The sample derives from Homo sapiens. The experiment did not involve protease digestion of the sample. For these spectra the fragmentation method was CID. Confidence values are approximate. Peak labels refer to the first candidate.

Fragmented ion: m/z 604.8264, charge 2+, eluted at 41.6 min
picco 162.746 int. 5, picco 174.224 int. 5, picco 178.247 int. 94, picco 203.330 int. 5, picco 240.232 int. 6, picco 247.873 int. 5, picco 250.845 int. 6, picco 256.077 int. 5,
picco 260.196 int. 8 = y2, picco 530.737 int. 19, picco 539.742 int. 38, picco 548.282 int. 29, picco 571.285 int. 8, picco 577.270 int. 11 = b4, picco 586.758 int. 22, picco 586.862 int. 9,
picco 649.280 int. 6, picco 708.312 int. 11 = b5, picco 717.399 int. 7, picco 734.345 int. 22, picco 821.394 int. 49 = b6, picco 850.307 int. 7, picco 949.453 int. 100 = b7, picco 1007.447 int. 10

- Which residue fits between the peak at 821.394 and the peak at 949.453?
  Gap of 128.059 observed, consistent with residue mass 128.059 for glutamine (Q).

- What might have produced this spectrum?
  RYQEMIQKL
Probability: 99%

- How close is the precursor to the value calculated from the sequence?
  By calculation the m/z is 604.8264, which means an error of -0.1 ppm.

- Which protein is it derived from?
  Sodium channel and clathrin linker 1 (SCLT1, Q96NL6), residues 487 to 495.

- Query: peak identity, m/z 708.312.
  Peak at m/z 708.312, assigned b5: the first 5 residues (RYQEM), charge 1+.